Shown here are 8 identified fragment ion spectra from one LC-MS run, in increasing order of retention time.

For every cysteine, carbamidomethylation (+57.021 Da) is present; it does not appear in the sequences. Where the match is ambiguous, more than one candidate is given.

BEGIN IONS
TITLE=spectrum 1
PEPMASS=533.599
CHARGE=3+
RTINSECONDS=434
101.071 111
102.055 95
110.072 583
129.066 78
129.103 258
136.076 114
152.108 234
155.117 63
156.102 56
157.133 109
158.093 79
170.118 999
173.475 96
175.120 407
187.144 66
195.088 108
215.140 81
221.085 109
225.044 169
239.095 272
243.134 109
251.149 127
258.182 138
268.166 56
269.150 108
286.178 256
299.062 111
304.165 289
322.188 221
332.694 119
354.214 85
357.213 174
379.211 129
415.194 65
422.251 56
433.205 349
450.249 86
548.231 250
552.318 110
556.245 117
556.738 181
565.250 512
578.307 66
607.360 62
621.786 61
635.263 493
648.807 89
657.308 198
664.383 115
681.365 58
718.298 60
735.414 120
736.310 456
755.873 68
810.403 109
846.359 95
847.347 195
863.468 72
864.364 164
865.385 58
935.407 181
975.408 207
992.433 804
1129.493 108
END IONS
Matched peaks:
y1 +R	175.120
y2 +E	304.165
y3 +E	433.205
y4 +D	548.231
y5 +S	635.263
y6 +T	736.310
y7 +Q	864.364
y8 +A	935.407
y9 +G	992.433
y10 +H	1129.493
y10^2	565.250
y11^2 +L	621.786
y12^2 +A	657.308
b2 +AK(+86.04)	286.178
b3 +A	357.213
b5 +LH	607.360
b6 +G	664.383
b6^2	332.694
b7 +A	735.414
b8 +Q	863.468
y1-NH3	158.093
y3-H2O	415.194
y6-H2O	718.298
y7-H2O	846.359
y7-NH3	847.347
y9-NH3	975.408
y10-H2O^2	556.245
y10-NH3^2	556.738
y13-NH3^2	755.873
b2-H2O	268.166
b2-NH3	269.150
a2	258.182
int GA	129.066
int HG	195.088
int LH	251.149
int ALH	322.188
int ALHG	379.211
imm(Q)	101.071
imm(E)	102.055
imm(H)	110.072
Candidate: AK(+86.04)ALHGAQTSDEER (prob. 90%)
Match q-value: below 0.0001
Neutral mass: 1597.775 Da

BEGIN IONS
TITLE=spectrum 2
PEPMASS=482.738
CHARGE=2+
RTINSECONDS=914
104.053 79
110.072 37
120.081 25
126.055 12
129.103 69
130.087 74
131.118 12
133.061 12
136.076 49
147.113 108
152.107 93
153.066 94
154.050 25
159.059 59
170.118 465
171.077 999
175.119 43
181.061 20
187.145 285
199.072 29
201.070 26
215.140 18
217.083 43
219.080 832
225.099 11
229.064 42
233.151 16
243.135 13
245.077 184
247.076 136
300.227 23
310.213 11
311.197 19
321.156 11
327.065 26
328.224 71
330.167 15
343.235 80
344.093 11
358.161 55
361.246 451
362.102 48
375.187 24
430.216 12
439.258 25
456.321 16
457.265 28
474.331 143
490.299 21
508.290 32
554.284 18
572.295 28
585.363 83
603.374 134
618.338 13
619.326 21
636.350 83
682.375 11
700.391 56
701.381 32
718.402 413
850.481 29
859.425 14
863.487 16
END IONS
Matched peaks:
y1 +K	147.113
y2 +K(+86.04)	361.246
y3 +L	474.331
y4 +E	603.374
y5 +D	718.402
b2 +DM	247.076
b3 +D	362.102
y1-H2O	129.103
y1-NH3	130.087
y2-H2O	343.235
y3-H2O	456.321
y4-H2O	585.363
y5-H2O	700.391
y5-NH3	701.381
b2-H2O	229.064
b3-H2O	344.093
a2	219.080
int EL-CO	215.140
int DE-CO	217.083
int EL	243.135
int DE	245.077
int LK(+86.04)-CO	300.227
int LK(+86.04)	328.224
int DEL	358.161
int ELK(+86.04)-H2O	439.258
int ELK(+86.04)	457.265
int DELK(+86.04)	572.295
imm(M)	104.053
Candidate: DMDELK(+86.04)K (prob. 90%)
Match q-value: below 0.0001
Neutral mass: 963.461 Da

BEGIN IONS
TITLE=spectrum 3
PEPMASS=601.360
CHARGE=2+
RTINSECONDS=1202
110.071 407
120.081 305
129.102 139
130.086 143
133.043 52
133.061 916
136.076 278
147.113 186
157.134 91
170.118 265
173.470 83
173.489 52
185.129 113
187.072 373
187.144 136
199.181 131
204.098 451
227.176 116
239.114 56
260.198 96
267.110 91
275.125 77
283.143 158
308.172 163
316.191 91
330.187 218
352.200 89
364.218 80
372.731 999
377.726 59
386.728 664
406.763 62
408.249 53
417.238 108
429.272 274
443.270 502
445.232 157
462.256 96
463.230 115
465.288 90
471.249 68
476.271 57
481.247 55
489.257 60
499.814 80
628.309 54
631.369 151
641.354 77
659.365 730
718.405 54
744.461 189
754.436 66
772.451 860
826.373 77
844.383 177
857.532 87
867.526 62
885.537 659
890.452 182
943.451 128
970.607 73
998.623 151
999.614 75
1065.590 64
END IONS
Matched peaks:
y1 +N	133.061
y2 +A	204.098
b3 +GLH	308.172
b4 +H	445.232
b5 +K(+86.04)	659.365
b5^2	330.187
b6 +I	772.451
b6^2	386.728
b7 +L	885.537
b7^2	443.270
b8 +L	998.623
b8^2	499.814
y2-NH3	187.072
b5-H2O	641.354
b6-H2O	754.436
b6-H2O^2	377.726
b7-H2O	867.526
a4	417.238
a5	631.369
int LA-CO	157.134
int LA	185.129
int IL-CO	199.181
int IL	227.176
int HH	275.125
int HK(+86.04)	352.200
int HHK(+86.04)	489.257
imm(H)	110.071
Candidate: GLHHK(+86.04)ILLAN (prob. 90%)
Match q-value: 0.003
Neutral mass: 1200.705 Da
Termini: one end was not made by the enzyme

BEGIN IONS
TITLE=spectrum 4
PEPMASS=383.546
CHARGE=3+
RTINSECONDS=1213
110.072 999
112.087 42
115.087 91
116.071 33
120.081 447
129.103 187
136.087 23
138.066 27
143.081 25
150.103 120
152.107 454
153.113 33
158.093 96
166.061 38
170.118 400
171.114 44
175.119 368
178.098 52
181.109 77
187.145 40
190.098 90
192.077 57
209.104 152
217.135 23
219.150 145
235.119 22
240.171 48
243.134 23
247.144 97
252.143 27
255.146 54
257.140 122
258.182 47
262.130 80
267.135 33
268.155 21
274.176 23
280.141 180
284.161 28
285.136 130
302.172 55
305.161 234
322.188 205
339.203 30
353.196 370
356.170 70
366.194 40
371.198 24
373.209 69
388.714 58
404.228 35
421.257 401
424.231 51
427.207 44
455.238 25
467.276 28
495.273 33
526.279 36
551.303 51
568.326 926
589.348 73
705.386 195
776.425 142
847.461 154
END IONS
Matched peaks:
y1 +R	175.119
y2 +F	322.188
y3 +V	421.257
y4 +F	568.326
y5 +H	705.386
y5^2	353.196
y6 +A	776.425
y6^2	388.714
y7 +A	847.461
y7^2	424.231
b2 +SK(+86.04)	302.172
b3 +A	373.209
y1-NH3	158.093
y2-NH3	305.161
y3-NH3	404.228
y4-NH3	551.303
b2-H2O	284.161
a2	274.176
int AA-CO	115.087
int AA	143.081
int AH-CO	181.109
int AH	209.104
int FV-CO	219.150
int FV	247.144
int HF-CO	257.140
int AAH	280.141
int HF	285.136
int AHF	356.170
int AAHF	427.207
int AHFV	455.238
imm(H)	110.072
imm(R-NH3)	112.087
imm(F)	120.081
Candidate: SK(+86.04)AAHFVFR (prob. 90%)
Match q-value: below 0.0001
Neutral mass: 1147.616 Da

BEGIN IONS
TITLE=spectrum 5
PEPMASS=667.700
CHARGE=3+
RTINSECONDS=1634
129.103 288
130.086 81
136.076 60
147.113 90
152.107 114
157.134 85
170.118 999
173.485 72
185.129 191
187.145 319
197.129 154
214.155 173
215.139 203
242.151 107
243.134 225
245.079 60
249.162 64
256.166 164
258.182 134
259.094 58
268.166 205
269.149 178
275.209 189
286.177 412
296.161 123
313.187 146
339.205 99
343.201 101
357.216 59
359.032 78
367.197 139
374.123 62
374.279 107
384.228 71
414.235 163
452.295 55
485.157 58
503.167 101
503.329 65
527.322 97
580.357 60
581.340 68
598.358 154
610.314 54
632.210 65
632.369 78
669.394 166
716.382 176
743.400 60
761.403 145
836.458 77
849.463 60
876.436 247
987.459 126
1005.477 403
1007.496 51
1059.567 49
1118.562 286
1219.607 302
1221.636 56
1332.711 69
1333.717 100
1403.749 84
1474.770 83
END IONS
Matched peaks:
y1 +K	147.113
y2 +K	275.209
y3 +V	374.279
y5 +EE	632.369
y6 +E	761.403
y7 +D	876.436
y8 +E	1005.477
y9 +L	1118.562
y10 +T	1219.607
y10^2	610.314
y11 +L	1332.711
y12 +A	1403.749
y13 +A	1474.770
b2 +AK(+86.04)	286.177
b3 +Q	414.235
b4 +L	527.322
b5 +A	598.358
b6 +A	669.394
y1-H2O	129.103
y1-NH3	130.086
y6-H2O	743.400
y8-H2O	987.459
y15-H2O^2	849.463
b2-H2O	268.166
b2-NH3	269.149
b5-NH3	581.340
a2	258.182
int LA-CO	157.134
int LA	185.129
int LT-CO	187.145
int LT-H2O	197.129
int QL-CO	214.155
int LT	215.139
int QL	242.151
int LE	243.134
int ED	245.079
int LAA	256.166
int EE	259.094
int QLA	313.187
int EVK-H2O	339.205
int K(+86.04)Q	343.201
int EVK	357.216
int EDE	374.123
int QLAA	384.228
int EDEE	503.167
y11 13C	1333.717
Candidate: AK(+86.04)QLAALTLEDEEEVKK (prob. 90%)
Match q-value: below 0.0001
Neutral mass: 2000.078 Da

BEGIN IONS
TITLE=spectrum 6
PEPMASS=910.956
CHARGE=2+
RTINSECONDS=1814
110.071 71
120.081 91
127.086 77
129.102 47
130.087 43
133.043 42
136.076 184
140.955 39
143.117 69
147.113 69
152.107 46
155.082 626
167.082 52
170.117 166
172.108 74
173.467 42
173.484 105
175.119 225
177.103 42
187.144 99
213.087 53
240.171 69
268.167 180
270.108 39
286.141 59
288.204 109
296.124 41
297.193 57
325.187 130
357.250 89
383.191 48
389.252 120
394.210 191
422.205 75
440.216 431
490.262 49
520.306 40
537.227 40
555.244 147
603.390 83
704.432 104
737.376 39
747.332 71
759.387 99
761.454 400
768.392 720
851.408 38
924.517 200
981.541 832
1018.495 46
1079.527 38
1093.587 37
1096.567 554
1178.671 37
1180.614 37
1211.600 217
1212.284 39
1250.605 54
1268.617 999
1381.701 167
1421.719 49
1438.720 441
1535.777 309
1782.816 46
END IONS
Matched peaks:
y1 +R	175.119
y2 +L	288.204
y3 +T	389.252
y4 +K(+86.04)	603.390
y5 +T	704.432
y6 +G	761.454
y7 +Y	924.517
y8 +G	981.541
y9 +D	1096.567
y10 +D	1211.600
y11 +G	1268.617
y12 +L	1381.701
y13 +G	1438.720
y14 +P	1535.777
y14^2	768.392
b3 +GDI	286.141
b4 +P	383.191
b5 +G	440.216
y11-H2O	1250.605
y14-H2O^2	759.387
b5-H2O	422.205
int PG-CO	127.086
int PG	155.082
int IPG	268.167
int PGLG	325.187
int PGLGDD	555.244
imm(Y)	136.076
Candidate: GDIPGLGDDGYGTK(+86.04)TLR (prob. 90%)
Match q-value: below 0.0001
Neutral mass: 1819.897 Da

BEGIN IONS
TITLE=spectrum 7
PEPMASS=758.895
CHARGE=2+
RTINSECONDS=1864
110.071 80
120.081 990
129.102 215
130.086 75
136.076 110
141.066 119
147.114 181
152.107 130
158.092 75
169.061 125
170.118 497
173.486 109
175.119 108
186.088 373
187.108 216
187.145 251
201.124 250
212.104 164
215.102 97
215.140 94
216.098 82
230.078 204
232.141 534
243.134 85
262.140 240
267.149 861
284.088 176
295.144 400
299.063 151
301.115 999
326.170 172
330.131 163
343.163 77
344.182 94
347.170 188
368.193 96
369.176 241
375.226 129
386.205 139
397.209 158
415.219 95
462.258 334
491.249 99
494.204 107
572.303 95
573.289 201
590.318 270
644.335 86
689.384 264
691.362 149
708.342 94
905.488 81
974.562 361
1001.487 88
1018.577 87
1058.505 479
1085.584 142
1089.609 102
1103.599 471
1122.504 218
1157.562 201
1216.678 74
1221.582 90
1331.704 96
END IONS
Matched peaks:
y1 +K	147.114
y2 +D	262.140
y3 +L	375.226
y4 +S	462.258
y5 +Q	590.318
y6 +V	689.384
y8 +K(+86.04)A	974.562
y9 +E	1103.599
y10 +I	1216.678
y11 +D	1331.704
b2 +AN	186.088
b3 +D	301.115
y1-H2O	129.102
y1-NH3	130.086
y5-H2O	572.303
y5-NH3	573.289
y9-H2O	1085.584
b2-NH3	169.061
b3-NH3	284.088
a2	158.092
int NDI	343.163
int AVQS	386.205
int EK(+86.04)A-H2O	397.209
int EK(+86.04)A	415.219
Candidate: ANDIEK(+86.04)AVQSLDK (prob. 90%)
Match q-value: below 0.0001
Neutral mass: 1515.775 Da

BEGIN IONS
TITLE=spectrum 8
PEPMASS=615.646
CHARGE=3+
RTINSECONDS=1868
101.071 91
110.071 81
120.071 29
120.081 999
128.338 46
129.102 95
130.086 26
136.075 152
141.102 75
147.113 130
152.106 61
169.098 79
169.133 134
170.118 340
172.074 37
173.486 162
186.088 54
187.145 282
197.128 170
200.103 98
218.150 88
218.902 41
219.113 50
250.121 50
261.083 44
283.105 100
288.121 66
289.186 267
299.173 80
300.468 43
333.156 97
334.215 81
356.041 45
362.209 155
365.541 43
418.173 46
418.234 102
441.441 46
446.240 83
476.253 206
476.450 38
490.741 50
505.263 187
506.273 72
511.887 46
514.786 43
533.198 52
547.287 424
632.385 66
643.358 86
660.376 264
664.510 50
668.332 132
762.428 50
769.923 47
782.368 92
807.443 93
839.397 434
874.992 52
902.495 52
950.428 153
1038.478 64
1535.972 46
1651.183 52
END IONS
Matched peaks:
y1 +K	147.113
y2 +A	218.150
y3 +A	289.186
y4 +E	418.234
y5 +S	505.263
y6 +Y	668.332
y7 +N	782.368
y8 +G	839.397
y10 +AQ	1038.478
b2 +K(+86.04)F	362.209
b3 +N	476.253
b4 +A	547.287
b5 +L	660.376
b6 +F	807.443
y1-H2O	129.102
y1-NH3	130.086
y9-NH3	950.428
b5-NH3	643.358
a1	187.145
a2	334.215
int GN	172.074
int NA	186.088
int AQ	200.103
int FA	219.113
int SEA	288.121
int NAL	299.173
int FNA	333.156
int FNAL	446.240
imm(Q)	101.071
imm(F)	120.081
imm(Y)	136.075
Candidate: K(+86.04)FNALFAQGNYSEAAK (prob. 90%)
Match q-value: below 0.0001
Neutral mass: 1843.916 Da

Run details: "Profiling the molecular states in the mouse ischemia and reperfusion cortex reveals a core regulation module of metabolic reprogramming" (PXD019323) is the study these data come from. The sample was sourced from Mus musculus. The study examines how lactate accumulating during the ischemia stage of ischemic stroke affects brain injury through protein lysine lactylation. Label-free proteome and lactylproteome profiling compared mouse ischemic cortex from sham mice, mice after 6 h ischemia, and mice after 1.5 h ischemia plus 24 h reperfusion, with three replicates per group. Proteins were proteolysed with trypsin. Mass spectrometer Q Exactive Plus, fragmentation HCD.